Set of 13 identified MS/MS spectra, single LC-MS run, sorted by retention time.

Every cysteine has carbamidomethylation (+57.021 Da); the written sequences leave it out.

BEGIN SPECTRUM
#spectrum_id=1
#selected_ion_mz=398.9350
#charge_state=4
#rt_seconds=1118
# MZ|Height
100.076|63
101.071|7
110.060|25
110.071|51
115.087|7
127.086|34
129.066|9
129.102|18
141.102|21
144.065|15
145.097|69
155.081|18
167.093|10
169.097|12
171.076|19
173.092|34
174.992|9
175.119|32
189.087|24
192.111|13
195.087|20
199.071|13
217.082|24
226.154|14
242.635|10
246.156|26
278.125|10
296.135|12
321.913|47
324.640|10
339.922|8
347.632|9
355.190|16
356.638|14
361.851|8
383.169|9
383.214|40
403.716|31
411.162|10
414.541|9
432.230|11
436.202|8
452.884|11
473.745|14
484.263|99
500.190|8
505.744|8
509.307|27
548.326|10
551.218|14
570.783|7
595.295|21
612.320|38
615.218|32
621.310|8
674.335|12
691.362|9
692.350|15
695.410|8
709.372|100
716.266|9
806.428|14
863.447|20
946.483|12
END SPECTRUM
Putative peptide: ATDTGHM[Oxidation]GPPQTHAR, confident, 99%
Share of listed intensity explained: 63%; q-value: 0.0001
Explained peaks: 101.071 imm. Q | 110.071 imm. H | 145.097 a2 | 155.081 b2-H2O | 167.093 internal GH-CO | 173.092 b2 | 175.119 y1 | 189.087 internal TD-CO | 192.111 y3²⁺ | 195.087 internal GH | 199.071 internal TD-H2O | 217.082 internal TD | 242.635 y4²⁺ | 246.156 y2 | 278.125 internal TGH-H2O | 296.135 internal TGH | 355.190 y6²⁺ | 356.638 b7-H2O²⁺ | 383.214 y3 | 403.716 y7²⁺ | 411.162 internal DTGH | 432.230 y8²⁺ | 473.745 y9-CH4SO²⁺ | 484.263 y4 | 505.744 y9²⁺ | 595.295 y5-NH3 | 612.320 y5 | 691.362 y6-H2O | 692.350 y6-NH3 | 709.372 y6 | 806.428 y7 | 863.447 y8 | 946.483 y9-CH4SO

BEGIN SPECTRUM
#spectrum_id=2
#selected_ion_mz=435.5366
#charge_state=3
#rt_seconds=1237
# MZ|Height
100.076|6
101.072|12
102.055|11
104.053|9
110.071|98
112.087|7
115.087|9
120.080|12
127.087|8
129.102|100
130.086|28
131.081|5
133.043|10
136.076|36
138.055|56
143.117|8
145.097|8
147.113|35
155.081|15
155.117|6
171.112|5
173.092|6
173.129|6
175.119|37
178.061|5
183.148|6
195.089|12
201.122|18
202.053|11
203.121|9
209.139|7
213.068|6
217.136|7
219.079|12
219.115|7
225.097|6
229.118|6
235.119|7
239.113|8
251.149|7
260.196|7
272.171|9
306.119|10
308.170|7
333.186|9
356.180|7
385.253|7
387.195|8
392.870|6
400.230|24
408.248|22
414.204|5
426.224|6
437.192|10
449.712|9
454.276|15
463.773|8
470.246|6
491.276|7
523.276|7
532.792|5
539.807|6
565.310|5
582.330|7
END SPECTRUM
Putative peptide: AM[Oxidation]VEEM[Oxidation]QGHLK, confident, 99%
Share of listed intensity explained: 42%; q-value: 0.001
Explained peaks: 101.072 imm. Q | 102.055 imm. E | 104.053 imm. M | 110.071 imm. H | 129.102 y1-H2O | 130.086 y1-NH3 | 147.113 y1 | 155.081 b2-CH4SO | 219.079 b2 | 260.196 y2 | 308.170 internal GHL | 414.204 precursor-CH4SO³⁺ | 454.276 y4 | 565.310 y5-NH3 | 582.330 y5

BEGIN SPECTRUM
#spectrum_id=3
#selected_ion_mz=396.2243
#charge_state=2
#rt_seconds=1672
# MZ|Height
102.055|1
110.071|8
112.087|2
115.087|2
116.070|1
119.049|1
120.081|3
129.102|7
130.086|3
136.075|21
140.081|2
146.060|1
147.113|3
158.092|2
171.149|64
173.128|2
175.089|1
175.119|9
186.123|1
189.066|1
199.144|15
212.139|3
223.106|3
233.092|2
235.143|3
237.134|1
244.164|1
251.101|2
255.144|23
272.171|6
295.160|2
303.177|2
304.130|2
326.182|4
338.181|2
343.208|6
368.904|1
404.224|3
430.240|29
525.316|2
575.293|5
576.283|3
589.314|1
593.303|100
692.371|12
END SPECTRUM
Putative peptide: VVYSAPR, confident, 99%
Share of listed intensity explained: 83%; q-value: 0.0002
Explained peaks: 112.087 imm. R-NH3 | 136.075 imm. Y | 158.092 y1-NH3 | 171.149 a2 | 175.119 y1 | 199.144 b2 | 223.106 internal YS-CO | 233.092 internal YS-H2O | 251.101 internal YS | 255.144 y2-NH3 | 272.171 y2 | 326.182 y3-NH3 | 343.208 y3 | 430.240 y4 | 575.293 y5-H2O | 593.303 y5 | 692.371 y6

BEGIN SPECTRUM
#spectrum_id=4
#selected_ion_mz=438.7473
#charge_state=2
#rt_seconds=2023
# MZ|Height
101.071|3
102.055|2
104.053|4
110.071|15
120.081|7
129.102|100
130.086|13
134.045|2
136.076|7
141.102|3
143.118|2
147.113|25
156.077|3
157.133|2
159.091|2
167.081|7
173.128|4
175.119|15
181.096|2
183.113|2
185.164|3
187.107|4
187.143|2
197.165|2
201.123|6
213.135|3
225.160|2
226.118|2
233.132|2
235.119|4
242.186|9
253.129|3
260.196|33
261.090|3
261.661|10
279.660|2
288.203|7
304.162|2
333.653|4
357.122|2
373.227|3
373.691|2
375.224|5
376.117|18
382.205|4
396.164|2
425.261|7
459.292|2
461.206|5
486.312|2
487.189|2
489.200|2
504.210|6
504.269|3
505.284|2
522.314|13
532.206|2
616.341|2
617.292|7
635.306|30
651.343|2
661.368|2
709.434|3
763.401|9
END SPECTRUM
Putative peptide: LKMEDIK, confident, 99%
Share of listed intensity explained: 60%; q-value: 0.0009
Explained peaks: 102.055 imm. E | 104.053 imm. M | 129.102 y1-H2O | 130.086 y1-NH3 | 147.113 y1 | 225.160 b2-NH3 | 242.186 b2 | 260.196 y2 | 373.227 b3 | 373.691 y6-NH3²⁺ | 375.224 y3 | 376.117 internal MED | 382.205 y6²⁺ | 489.200 internal MEDI | 504.210 internal KMED | 504.269 y4 | 617.292 b5 | 635.306 y5 | 763.401 y6

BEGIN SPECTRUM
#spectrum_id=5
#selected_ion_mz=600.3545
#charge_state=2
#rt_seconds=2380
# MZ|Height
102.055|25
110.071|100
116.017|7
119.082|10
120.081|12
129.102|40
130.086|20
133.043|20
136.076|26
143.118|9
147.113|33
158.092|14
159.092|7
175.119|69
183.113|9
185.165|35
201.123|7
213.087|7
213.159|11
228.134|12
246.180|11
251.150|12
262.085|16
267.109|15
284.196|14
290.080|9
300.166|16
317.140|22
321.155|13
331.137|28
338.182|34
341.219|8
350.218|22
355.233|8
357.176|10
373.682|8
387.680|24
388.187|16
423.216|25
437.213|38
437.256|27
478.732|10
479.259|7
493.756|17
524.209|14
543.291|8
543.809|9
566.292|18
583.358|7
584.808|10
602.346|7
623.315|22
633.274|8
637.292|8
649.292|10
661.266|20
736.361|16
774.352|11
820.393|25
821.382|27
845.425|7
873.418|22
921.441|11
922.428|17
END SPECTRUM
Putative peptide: LNELKENLVK, fairly confident, 90%
Share of listed intensity explained: 14%; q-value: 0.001
Explained peaks: 102.055 imm. E | 129.102 y1-H2O | 130.086 y1-NH3 | 147.113 y1 | 228.134 b2 | 246.180 y2 | 357.176 b3 | 543.809 y9²⁺ | 602.346 y5

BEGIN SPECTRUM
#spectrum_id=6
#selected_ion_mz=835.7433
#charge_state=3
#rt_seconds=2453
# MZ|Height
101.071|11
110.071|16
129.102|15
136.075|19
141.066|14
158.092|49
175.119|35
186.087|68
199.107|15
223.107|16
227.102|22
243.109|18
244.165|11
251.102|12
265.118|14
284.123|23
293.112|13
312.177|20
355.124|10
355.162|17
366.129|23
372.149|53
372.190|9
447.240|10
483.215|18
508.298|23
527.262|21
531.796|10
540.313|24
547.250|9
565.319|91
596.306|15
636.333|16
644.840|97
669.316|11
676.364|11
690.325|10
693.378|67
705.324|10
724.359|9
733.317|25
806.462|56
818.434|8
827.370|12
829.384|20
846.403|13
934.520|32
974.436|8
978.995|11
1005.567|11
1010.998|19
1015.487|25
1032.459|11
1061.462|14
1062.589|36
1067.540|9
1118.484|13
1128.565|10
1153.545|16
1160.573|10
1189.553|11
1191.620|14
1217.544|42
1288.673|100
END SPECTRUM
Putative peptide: NAGEIGEM[Oxidation]KDGVPEGAQLQGPVHR, confident, 99%
Share of listed intensity explained: 73%; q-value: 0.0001
Explained peaks: 101.071 imm. Q | 110.071 imm. H | 158.092 a2 | 175.119 y1 | 186.087 b2 | 199.107 internal PE-CO | 227.102 internal PE | 243.109 b3 | 284.123 internal PEG | 312.177 y2 | 355.124 b4-NH3 | 355.162 internal PEGA | 372.149 b4 | 483.215 internal PEGAQ | 508.298 y4 | 531.796 y10²⁺ | 565.319 y5 | 596.306 internal PEGAQL | 636.333 y12-NH3²⁺ | 644.840 y12²⁺ | 693.378 y6 | 806.462 y7 | 934.520 y8 | 978.995 y19-CH4SO²⁺ | 1010.998 y19²⁺ | 1061.462 b10 | 1062.589 y10 | 1067.540 y20²⁺ | 1118.484 b11 | 1128.565 y22-CH4SO²⁺ | 1153.545 b12-CH4SO | 1160.573 y22²⁺ | 1189.553 a12 | 1191.620 y11 | 1217.544 b12 | 1288.673 y12

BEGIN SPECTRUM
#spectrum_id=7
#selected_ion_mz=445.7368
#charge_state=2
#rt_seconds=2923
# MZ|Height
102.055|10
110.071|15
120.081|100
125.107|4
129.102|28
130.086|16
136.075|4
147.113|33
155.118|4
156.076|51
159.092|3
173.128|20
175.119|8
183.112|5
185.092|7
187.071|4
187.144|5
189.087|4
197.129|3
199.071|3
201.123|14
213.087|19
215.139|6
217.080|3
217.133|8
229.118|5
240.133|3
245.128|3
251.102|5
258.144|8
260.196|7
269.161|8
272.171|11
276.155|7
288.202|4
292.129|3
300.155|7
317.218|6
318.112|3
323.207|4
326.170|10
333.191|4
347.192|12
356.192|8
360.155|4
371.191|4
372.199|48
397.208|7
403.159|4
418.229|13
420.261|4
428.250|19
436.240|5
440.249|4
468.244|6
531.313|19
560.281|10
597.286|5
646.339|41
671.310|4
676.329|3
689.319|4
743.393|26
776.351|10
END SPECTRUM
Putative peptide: FPDLAAEK, confident, 99%
Share of listed intensity explained: 62%; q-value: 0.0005
Explained peaks: 102.055 imm. E | 120.081 imm. F | 129.102 y1-H2O | 130.086 y1-NH3 | 147.113 y1 | 185.092 internal PD-CO | 201.123 internal DL-CO | 213.087 internal PD | 217.133 a2 | 229.118 internal DL | 245.128 b2 | 258.144 y2-H2O | 276.155 y2 | 300.155 internal DLA | 326.170 internal PDL | 347.192 y3 | 360.155 b3 | 371.191 internal DLAA | 372.199 y7²⁺ | 397.208 internal PDLA | 418.229 y4 | 468.244 internal PDLAA | 531.313 y5 | 597.286 internal PDLAAE | 646.339 y6 | 743.393 y7

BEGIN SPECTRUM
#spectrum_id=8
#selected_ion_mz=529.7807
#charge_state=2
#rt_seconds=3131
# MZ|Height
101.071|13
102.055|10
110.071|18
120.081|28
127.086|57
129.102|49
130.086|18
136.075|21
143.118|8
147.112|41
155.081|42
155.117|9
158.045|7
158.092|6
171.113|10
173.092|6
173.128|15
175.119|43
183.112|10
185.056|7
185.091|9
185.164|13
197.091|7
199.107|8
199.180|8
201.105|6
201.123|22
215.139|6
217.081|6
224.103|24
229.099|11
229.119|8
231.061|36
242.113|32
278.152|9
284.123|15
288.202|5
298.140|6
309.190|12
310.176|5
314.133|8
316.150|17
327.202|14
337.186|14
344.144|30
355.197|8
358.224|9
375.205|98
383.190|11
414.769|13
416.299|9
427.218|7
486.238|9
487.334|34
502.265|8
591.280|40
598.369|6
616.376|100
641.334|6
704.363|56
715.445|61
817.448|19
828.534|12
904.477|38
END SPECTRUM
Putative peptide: GPSLLSEPMK, confident, 99%
Share of listed intensity explained: 46%; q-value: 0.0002
Explained peaks: 102.055 imm. E | 127.086 a2 | 129.102 y1-H2O | 130.086 y1-NH3 | 147.112 y1 | 155.081 b2 | 224.103 b3-H2O | 242.113 b3 | 278.152 y2 | 314.133 internal SEP | 327.202 a4 | 337.186 b4-H2O | 355.197 b4 | 375.205 y3 | 427.218 internal LSEP | 486.238 y4-H2O | 591.280 y5 | 704.363 y6 | 817.448 y7 | 904.477 y8

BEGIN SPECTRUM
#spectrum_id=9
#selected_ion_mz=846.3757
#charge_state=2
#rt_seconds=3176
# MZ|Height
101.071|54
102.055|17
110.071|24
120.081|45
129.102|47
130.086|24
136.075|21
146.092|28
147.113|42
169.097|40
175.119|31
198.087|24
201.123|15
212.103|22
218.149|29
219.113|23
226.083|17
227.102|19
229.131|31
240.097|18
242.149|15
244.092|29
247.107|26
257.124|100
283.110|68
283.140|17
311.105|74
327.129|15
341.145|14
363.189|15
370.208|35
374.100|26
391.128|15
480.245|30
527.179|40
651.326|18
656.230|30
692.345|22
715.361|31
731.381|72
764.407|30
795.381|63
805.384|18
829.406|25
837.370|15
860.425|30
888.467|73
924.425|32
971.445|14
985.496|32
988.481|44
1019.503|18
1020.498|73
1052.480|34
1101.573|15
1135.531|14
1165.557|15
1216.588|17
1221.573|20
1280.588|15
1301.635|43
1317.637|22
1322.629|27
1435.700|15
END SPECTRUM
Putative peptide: M[Oxidation]YTDIQEPM[Oxidation]FSAAR, confident, 99%
Share of listed intensity explained: 40%; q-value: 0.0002
Explained peaks: 101.071 imm. Q | 102.055 imm. E | 120.081 imm. F | 136.075 imm. Y | 175.119 y1 | 229.131 y2-NH3 | 247.107 b2-CH4SO | 283.110 a2 | 311.105 b2 | 527.179 b4 | 731.381 y7-CH4SO | 795.381 y7 | 837.370 precursor-H2O²⁺ | 860.425 y8-CH4SO | 924.425 y8 | 988.481 y9-CH4SO | 1052.480 y9 | 1101.573 y10-CH4SO | 1165.557 y10 | 1216.588 y11-CH4SO | 1280.588 y11 | 1317.637 y12-CH4SO
Likely interfering peptide: QDM[Oxidation]PNAMPVSELTDK (2+), giving 147.113 y1 | 244.092 b2 | 363.189 y3 | 391.128 b3 | 692.345 y6 | 888.467 y8 | 1019.503 y9 | 1301.635 y12

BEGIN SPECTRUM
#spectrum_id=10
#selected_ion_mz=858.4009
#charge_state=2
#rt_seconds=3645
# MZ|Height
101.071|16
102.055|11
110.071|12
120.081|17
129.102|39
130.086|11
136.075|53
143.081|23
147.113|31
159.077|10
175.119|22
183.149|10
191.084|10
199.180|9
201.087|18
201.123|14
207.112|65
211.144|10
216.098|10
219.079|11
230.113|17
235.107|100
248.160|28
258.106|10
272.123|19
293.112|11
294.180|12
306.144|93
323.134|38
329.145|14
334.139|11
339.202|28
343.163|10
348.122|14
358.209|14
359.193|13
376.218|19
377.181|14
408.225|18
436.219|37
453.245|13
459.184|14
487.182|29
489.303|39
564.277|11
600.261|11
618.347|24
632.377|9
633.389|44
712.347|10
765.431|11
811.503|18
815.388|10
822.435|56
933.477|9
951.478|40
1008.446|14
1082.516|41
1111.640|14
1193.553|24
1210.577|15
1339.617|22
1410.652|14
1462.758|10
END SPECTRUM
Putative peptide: AYAAEQMEGFELQTK, confident, 99%
Share of listed intensity explained: 64%; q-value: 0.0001
Explained peaks: 101.071 imm. Q | 102.055 imm. E | 120.081 imm. F | 129.102 y1-H2O | 130.086 y1-NH3 | 136.075 imm. Y | 143.081 internal AA | 147.113 y1 | 201.087 internal AE | 207.112 a2 | 230.113 internal QT | 235.107 b2 | 248.160 y2 | 258.106 internal EQ | 272.123 internal AAE | 306.144 b3 | 329.145 internal AEQ | 334.139 internal EGF | 358.209 y3-H2O | 359.193 y3-NH3 | 376.218 y3 | 377.181 b4 | 489.303 y4 | 618.347 y5 | 822.435 y7 | 951.478 y8 | 1082.516 y9 | 1193.553 y10-NH3 | 1210.577 y10 | 1339.617 y11 | 1410.652 y12

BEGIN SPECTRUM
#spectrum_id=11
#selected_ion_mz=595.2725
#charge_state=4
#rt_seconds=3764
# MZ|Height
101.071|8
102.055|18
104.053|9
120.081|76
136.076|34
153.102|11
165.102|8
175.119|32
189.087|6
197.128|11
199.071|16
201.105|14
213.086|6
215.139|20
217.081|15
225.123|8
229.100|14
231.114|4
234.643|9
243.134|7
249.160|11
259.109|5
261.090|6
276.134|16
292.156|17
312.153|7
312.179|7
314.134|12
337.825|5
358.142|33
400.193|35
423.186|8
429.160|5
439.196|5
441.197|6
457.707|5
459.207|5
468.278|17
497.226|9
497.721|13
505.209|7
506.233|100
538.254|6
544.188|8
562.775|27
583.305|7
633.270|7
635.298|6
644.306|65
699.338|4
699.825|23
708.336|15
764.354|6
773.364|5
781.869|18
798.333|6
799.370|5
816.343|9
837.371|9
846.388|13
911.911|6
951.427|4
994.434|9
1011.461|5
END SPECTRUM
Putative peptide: ELSEPMEFQYLPDTDDRHR, confident, 99%
Share of listed intensity explained: 91%; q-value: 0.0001
Explained peaks: 101.071 imm. Q | 102.055 a1 | 104.053 imm. M | 120.081 imm. F | 136.076 imm. Y | 175.119 y1 | 189.087 internal SE-CO | 199.071 internal SE-H2O | 201.105 internal PM-CO | 213.086 internal PD | 215.139 a2 | 217.081 internal SE | 225.123 b2-H2O | 229.100 internal PM | 234.643 y3²⁺ | 243.134 b2 | 261.090 internal ME | 276.134 internal FQ | 292.156 y4²⁺ | 312.153 b3-H2O | 312.179 y2 | 314.134 internal SEP | 337.825 y8³⁺ | 358.142 internal EPM | 400.193 y6²⁺ | 429.160 internal PDTD | 439.196 internal FQY | 441.197 b4-H2O | 457.707 y7²⁺ | 459.207 b4 | 468.278 y3 | 497.226 y8-H2O²⁺ | 497.721 y8-NH3²⁺ | 505.209 internal PMEF | 506.233 y8²⁺ | 538.254 b5-H2O | 544.188 internal PDTDD | 562.775 y9²⁺ | 583.305 y4 | 633.270 internal PMEFQ | 635.298 y10-H2O²⁺ | 644.306 y10²⁺ | 699.825 y11-NH3²⁺ | 708.336 y11²⁺ | 781.869 y12²⁺ | 798.333 b7-H2O | 816.343 b7 | 846.388 y13²⁺ | 911.911 y14²⁺ | 951.427 y15-H2O²⁺ | 994.434 y8-NH3 | 1011.461 y8

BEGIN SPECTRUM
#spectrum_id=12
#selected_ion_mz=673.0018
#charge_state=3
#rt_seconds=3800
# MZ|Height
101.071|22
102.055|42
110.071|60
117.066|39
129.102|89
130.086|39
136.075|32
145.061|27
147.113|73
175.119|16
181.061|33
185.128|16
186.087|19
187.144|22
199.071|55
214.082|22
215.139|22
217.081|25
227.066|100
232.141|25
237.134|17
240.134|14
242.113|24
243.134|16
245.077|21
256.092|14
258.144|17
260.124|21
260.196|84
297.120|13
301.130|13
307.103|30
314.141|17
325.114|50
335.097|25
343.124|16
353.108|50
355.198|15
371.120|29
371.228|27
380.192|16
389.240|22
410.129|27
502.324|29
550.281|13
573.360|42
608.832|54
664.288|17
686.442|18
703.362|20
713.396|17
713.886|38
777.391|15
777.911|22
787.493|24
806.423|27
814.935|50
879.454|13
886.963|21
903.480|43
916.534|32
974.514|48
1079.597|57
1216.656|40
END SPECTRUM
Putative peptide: EDGSGQQVHYETLALELK, confident, 99%
Share of listed intensity explained: 67%; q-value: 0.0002
Explained peaks: 101.071 imm. Q | 102.055 a1 | 110.071 imm. H | 117.066 internal GS-CO | 129.102 y1-H2O | 130.086 y1-NH3 | 136.075 imm. Y | 145.061 internal GS | 147.113 y1 | 185.128 internal LA | 186.087 internal GQ | 187.144 internal TL-CO | 215.139 internal TL | 217.081 a2 | 227.066 b2-H2O | 237.134 internal VH | 243.134 internal LE | 245.077 b2 | 260.196 y2 | 301.130 internal HY | 371.120 b4-H2O | 371.228 y3-H2O | 389.240 y3 | 502.324 y4 | 573.360 y5 | 608.832 y10²⁺ | 686.442 y6 | 713.396 y12-H2O²⁺ | 713.886 y12-NH3²⁺ | 777.911 y13-NH3²⁺ | 787.493 y7 | 806.423 y14-NH3²⁺ | 814.935 y14²⁺ | 886.963 y16²⁺ | 916.534 y8 | 1079.597 y9 | 1216.656 y10
Likely interfering peptide: SATLASIDAELQK (2+), giving 260.124 b3 | 703.362 y6 | 903.480 y8 | 974.514 y9

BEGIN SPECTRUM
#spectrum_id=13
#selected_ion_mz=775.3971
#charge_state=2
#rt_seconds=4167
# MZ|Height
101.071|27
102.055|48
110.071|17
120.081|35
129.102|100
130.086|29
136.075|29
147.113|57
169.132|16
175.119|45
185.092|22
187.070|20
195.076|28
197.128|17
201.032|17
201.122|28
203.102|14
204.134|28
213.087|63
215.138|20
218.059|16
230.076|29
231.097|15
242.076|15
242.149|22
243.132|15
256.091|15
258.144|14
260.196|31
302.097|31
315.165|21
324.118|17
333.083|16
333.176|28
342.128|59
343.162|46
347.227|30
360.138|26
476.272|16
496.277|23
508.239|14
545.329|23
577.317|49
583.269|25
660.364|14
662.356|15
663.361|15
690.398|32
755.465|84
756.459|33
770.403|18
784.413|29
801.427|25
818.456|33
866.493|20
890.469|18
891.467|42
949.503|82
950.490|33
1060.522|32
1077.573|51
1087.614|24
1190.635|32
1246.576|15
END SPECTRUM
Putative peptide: ETELQMQLTESLK, fairly confident, 90%
Share of listed intensity explained: 46%; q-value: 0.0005
Explained peaks: 101.071 imm. Q | 102.055 a1 | 129.102 y1-H2O | 130.086 y1-NH3 | 147.113 y1 | 203.102 a2 | 213.087 b2-H2O | 231.097 b2 | 260.196 y2 | 342.128 b3-H2O | 347.227 y3 | 360.138 b3 | 476.272 y4 | 577.317 y5 | 583.269 b5-H2O | 690.398 y6 | 801.427 y7-NH3 | 818.456 y7 | 949.503 y8 | 1060.522 y9-NH3 | 1077.573 y9 | 1190.635 y10

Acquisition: Sample species: Homo sapiens. Experimental condition: strain: VCaP; material: prostate cancer cell line. Peptides were produced with trypsin as the protease. Instrument and fragmentation method: Q Exactive Plus, HCD.